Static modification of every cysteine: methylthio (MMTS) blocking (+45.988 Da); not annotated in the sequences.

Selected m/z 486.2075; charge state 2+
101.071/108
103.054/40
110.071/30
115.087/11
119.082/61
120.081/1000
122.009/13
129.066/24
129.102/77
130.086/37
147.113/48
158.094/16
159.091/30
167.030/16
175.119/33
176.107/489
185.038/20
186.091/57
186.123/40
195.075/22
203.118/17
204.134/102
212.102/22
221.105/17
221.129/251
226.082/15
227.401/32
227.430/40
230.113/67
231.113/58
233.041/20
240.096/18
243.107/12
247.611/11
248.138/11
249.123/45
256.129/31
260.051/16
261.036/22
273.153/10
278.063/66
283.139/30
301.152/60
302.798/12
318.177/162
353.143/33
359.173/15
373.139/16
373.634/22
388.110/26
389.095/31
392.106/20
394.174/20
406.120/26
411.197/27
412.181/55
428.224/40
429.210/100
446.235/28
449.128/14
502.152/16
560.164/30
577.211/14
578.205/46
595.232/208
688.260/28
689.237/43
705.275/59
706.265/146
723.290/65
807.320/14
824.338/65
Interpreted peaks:
ion	m/z
y1	147.11
y2	204.13
y3	318.18
y4	446.24
y5	595.23
y6	723.29
y7	824.34
b2	249.12
y1-H2O	129.10
y1-NH3	130.09
y2-H2O	186.12
y3-NH3	301.15
y4-H2O	428.22
y4-NH3	429.21
y5-NH3	578.21
y6-NH3	706.27
b2-H2O	231.11
b3-H2O	359.17
a2	221.13
internal TQ-H2O	212.10
internal TQ	230.11
internal QN	243.11
internal QC	278.06
internal CQN	392.11
internal QCQ	406.12
internal CQNG	449.13
immonium Q	101.07
immonium F	120.08
Best match: FTQCQNGK [99%]
Mods: only the fixed ones
Theoretical neutral mass: 970.4001 Da
Matched intensity: 65%
Cleavages seen: 7 of 7
Protein: Structural maintenance of chromosomes protein 2 (SMC2, O95347)
Protein positions: 1171-1178
Precursor neutral mass: 970.400 Da
Order not fixed by the main ion series: none

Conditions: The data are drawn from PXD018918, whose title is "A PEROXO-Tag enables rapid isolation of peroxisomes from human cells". The sample under study is from Homo sapiens. Experimental condition: strain: HEK293T; material: whole-cell lysate; extract: none (whole-cell digest); pool: Control-PEROXO and HA-PEROXO cells combined, high pH fractionated. Digestion of the proteins employed trypsin. For these measurements the instrument was Q Exactive HF-X.